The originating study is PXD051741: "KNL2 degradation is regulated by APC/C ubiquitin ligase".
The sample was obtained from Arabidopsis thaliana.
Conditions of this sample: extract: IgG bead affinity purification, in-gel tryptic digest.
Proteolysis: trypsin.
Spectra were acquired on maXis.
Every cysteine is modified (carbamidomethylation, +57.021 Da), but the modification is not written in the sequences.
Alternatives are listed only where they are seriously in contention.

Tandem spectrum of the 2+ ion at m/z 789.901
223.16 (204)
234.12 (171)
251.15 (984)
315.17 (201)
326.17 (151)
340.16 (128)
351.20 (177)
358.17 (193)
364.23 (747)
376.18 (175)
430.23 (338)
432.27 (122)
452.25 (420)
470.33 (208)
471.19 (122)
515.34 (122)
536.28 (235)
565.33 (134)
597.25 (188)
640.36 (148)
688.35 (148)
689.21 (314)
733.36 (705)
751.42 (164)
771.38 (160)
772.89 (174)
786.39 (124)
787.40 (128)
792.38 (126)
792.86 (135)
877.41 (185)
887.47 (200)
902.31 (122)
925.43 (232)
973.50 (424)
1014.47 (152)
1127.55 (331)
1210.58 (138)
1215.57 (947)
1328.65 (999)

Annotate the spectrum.
351.20 y3 +FGK, 452.25 y4 +T, 565.33 y5 +L, 751.42 y6 +W, 1215.57 y10, 1328.65 y11 +L, 733.36 y12 2+ +H, 251.15 b2 +LH, 364.23 b3 +L, 536.28 b5 +GD, 1014.47 b8 +YEW, 1127.55 b9 +L, 688.35 b11 2+ +TF, 1210.58 b10-H2O, 223.16 a2

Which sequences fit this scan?
LHLGDYEWLTFGK
ID confidence: 99%

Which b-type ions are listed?
b2, b3, b5, b8, b9 and b11.

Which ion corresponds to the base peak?
The peak at m/z 1328.65 is the ion y11, which here means the last 11 residues (LGDYEWLTFGK), charge 1+.

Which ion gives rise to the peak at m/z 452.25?
The ion observed at m/z 452.25 is y4. It represents the last 4 residues (TFGK), charge 1+.